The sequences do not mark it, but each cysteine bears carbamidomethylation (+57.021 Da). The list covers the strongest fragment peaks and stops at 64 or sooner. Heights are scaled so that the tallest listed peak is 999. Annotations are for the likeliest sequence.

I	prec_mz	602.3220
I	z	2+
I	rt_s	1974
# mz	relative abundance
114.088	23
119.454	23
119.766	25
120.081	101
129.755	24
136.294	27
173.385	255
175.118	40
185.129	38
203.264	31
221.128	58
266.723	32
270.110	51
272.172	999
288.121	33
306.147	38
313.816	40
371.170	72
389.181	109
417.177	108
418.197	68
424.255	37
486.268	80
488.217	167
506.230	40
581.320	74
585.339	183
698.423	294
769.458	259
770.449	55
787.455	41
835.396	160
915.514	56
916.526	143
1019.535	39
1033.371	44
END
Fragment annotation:
m/z 175.118: y1
m/z 272.172: y2
m/z 486.268: y4
m/z 585.339: y5
m/z 698.423: y6
m/z 769.458: y7
m/z 916.526: y8
m/z 288.121: b3
m/z 506.230: b5
m/z 270.110: b3-18
m/z 417.177: b4-18
m/z 488.217: b5-18
m/z 185.129: internal AL
m/z 306.147: internal GTF
m/z 120.081: imm. F
Matches: {"EGTFALVVDPR": "99%"}
Modified residues: none
Elemental formula: C54H86N14O17
Mass error: -0.1 ppm
Explained intensity: 67%
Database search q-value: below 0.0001
Protein: tRNA (adenine(58)-N(1))-methyltransferase TrmI (trmI, A0A0D8FX65)
Position in protein: 10-20
Organism: Ferrimicrobium acidiphilum
Observed mass: 1202.629 Da
Order not fixed by the main ion series: E1-T3, V8-D9

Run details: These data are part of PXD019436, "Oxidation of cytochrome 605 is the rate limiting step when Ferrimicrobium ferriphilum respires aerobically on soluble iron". Organism(s): Ferrimicrobium acidiphilum DSM 19497. Sample details: strain: DSM 19497; material: cells. Proteolysis was carried out with trypsin. Recorded with HCD fragmentation (instrument: Orbitrap Fusion).